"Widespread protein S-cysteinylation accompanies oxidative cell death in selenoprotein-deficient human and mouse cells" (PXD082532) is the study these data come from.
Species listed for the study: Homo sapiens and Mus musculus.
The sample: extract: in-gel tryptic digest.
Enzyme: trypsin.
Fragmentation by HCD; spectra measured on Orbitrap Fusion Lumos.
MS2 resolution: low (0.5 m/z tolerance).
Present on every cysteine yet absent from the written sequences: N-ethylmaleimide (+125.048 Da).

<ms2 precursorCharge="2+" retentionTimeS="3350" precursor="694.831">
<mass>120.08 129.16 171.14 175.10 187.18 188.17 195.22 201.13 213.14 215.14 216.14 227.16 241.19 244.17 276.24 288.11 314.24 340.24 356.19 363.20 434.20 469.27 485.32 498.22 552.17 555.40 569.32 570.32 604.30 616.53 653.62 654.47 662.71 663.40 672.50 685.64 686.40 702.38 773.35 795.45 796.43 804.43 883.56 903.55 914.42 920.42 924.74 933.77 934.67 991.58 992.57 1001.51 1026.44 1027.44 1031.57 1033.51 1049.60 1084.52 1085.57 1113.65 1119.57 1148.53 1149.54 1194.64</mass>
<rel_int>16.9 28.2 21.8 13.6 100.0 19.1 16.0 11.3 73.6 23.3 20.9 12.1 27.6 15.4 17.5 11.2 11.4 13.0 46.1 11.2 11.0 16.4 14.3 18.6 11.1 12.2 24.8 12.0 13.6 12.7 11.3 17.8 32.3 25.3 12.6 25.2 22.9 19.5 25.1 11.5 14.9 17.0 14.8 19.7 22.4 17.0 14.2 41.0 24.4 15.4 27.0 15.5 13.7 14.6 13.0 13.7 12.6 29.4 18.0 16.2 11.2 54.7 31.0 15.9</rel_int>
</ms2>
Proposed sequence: [+42.0106]-VVDLM[+15.9949]AHMASKE (85%)
Mods: acetylation on the N-terminus and oxidation on M5
Chemical formula: C58H97N15O20S2
Monoisotopic mass: 1387.6476 Da
Intensity explained: 30%
Backbone bonds with an ion: 8 of 11
Fragment annotation:
  213.14 a2
  241.19 b2
  276.24 y2
  356.19 b3
  363.20 y3
  434.20 y4
  469.27 b4
  702.38 y6
  773.35 y7
  796.43 a7
  920.42 y8
  1026.44 b9
  1033.51 y9
  1113.65 b10
  1148.53 y10
  1149.54 y10 13C